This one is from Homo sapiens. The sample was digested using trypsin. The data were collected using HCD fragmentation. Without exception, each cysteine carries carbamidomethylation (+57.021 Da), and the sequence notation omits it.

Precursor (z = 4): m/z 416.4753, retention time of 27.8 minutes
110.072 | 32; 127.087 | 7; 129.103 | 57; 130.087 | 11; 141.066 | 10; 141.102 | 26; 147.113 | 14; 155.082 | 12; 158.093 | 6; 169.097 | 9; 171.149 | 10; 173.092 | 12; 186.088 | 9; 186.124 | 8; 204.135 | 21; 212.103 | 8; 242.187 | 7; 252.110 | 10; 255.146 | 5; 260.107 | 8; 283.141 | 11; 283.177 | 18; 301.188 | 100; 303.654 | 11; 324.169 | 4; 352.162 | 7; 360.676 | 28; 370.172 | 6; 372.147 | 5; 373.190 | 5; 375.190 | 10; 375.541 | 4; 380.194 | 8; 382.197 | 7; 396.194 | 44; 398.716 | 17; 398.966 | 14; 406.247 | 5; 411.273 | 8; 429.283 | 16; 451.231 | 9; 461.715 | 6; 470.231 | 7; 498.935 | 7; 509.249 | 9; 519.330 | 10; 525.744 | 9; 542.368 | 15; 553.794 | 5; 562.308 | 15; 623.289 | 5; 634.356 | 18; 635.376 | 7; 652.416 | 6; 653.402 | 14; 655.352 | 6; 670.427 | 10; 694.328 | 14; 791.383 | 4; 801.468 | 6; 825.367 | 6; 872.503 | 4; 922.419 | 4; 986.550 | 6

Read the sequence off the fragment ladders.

The precursor ion at m/z 416.4753 carries charge 4+, so its neutral mass is 1661.872 Da.

y series from the C-terminal end, starting value H2O + H+ (19.018):
y1 147.113: +128.095 = K
y2 204.135: +57.022 = G
y3 301.188: +97.053 = P
y4 429.283: +128.095 = K
y5 542.368: +113.085 = L/I
y6 670.427: +128.059 = Q
y7 801.468: +131.041 = M
y8 872.503: +71.035 = A
y9 986.550: +114.047 = N
Step from the last y ion to MH+: 676.33 = a gap, not read here

Starting from a proton (1.007), the b series reads from the N-terminus:
b2 169.097: +168.090 = a mass that would fit A + P
b ion 283.141: +114.044 = maybe N, or G + G
b ion 791.383: +508.242 = a gap, not read here

Given the precursor mass, the b ion at 283.141 and the y ion at 986.550 break bonds that are 394.20 apart: a gap, not read here

That gives [168.090 Da][114.044 Da][394.20 Da]NAMQLKPGK; these steps do not settle the rest. I and L are not distinguished.

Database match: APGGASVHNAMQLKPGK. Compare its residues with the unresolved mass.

168.090 Da is AP, whose residues add up to 168.090.
114.044 Da is GG, whose residues add up to 114.043.
394.20 Da is ASVH, whose residues add up to 394.196.
Its calculated mass is 1661.867 Da, and the precursor gives 1661.872.

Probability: 99%
Interpreted peaks: H immonium at 110.072, internal PG-CO at 127.087, y1-H2O at 129.103, y1-NH3 at 130.087, a2 at 141.102, y1 at 147.113, internal PG at 155.082, internal NA-CO at 158.093, b2 at 169.097, internal NA at 186.088, y2-H2O at 186.124, y2 at 204.135, internal PGG at 212.103, internal LK at 242.187, internal HN at 252.110, a4 at 255.146, internal MQ at 260.107, b4 at 283.141, y3-H2O at 283.177, y3 at 301.188, internal SVH at 324.169, internal PGGAS at 370.172, internal MQL at 373.190, b9++ at 396.194, y16++++ at 398.716, y16++++ iso1 at 398.966, y4-H2O at 411.273, y4 at 429.283, y15+++ at 498.935, y5 at 542.368, y10-NH3++ at 553.794, y10++ at 562.308, y6-NH3 at 653.402, y12++ at 655.352, y6 at 670.427, b9 at 791.383, y7 at 801.468, y8 at 872.503, y9 at 986.550